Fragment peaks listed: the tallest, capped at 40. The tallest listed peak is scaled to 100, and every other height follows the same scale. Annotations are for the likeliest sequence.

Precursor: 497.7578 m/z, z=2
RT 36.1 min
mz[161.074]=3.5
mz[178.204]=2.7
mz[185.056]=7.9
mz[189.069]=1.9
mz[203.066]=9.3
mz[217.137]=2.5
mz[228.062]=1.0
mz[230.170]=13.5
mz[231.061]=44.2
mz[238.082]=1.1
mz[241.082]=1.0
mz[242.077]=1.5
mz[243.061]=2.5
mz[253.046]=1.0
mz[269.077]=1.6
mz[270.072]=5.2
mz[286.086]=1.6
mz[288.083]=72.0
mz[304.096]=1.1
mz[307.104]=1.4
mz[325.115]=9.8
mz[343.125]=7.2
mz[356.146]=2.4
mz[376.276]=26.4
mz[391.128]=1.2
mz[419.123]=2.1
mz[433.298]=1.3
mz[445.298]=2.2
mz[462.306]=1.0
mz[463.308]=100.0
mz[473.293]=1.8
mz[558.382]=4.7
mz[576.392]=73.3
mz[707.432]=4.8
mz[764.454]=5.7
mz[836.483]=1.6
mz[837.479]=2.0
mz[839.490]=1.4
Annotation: 463.308 (y2), 576.392 (y3), 288.083 (b3), 231.061 (b2), 376.276 (y1), 230.170 (whole tag), 203.066 (a2), 764.454 (y5), 270.072 (b3-H2O), 707.432 (y4), 558.382 (y3-H2O), 161.074 (int(GM-CO)), 445.298 (y2-H2O), 419.123 (b4), 189.069 (int(GM)), 391.128 (a4), 304.096 (int(DGM))
Peptide candidates: {"DDGMLSK[+229.1629]": "very strong"}
Molecular formula: C38[13C]4H72N9[15N]O15S | Error: +0.7 ppm | Explained intensity: 87% | Cleavages seen: 5 of 6 | Organism: Mus musculus | Stretches of unproven order: none

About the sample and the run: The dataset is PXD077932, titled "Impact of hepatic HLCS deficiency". This sample is of Mus musculus origin. The sample: run type: fraction series; material: liver; genotype: Hlcs floxed; time: 24 h fasted; tmt mix: eGFP-injected control and iCre-injected Hlcs liver knockout; fraction: 6. Proteins were proteolysed with trypsin. Acquired on Orbitrap Fusion Lumos with HCD.